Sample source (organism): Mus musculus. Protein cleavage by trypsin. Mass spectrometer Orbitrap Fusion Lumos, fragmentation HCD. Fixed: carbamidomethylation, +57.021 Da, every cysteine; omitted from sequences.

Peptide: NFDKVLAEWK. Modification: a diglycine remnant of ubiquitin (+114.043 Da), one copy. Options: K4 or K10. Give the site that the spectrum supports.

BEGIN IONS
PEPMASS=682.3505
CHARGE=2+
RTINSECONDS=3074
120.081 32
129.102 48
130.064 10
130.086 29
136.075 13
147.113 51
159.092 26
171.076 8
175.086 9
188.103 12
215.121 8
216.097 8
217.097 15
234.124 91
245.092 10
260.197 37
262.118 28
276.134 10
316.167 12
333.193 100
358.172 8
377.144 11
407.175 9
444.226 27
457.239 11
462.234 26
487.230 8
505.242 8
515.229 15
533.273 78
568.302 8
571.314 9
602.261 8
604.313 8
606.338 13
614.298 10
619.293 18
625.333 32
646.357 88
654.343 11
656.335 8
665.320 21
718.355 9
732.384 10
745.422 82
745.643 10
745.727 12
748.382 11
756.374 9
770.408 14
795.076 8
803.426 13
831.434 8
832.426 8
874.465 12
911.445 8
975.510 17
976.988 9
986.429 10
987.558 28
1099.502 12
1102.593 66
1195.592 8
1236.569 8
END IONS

A fit to y2 at 333.193, y5 at 646.357 and y6 at 745.422 is obtained with K4 and not with K10. It is on K4, making the peptide NFDK[GG]VLAEWK.

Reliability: 90%
Peak assignments: 333.193 y2; 234.124 a2; 646.357 y5; 745.422 y6; 533.273 y4; 1102.593 y8; 147.113 y1; 129.102 y1-H2O; 120.081 imm F; 625.333 y9++; 130.086 y1-NH3; 262.118 b2; 987.558 y7; 444.226 y3-H2O; 462.234 y3; 159.092 imm W; 619.293 b4; 316.167 y2-NH3; 457.239 internal-DK[GG]V; 377.144 b3; 245.092 b2-NH3; 718.355 b5; 831.434 b6; 505.242 internal-FDK[GG]; 602.261 b4-NH3; 358.172 internal-DK[GG]; 604.313 internal-FDK[GG]V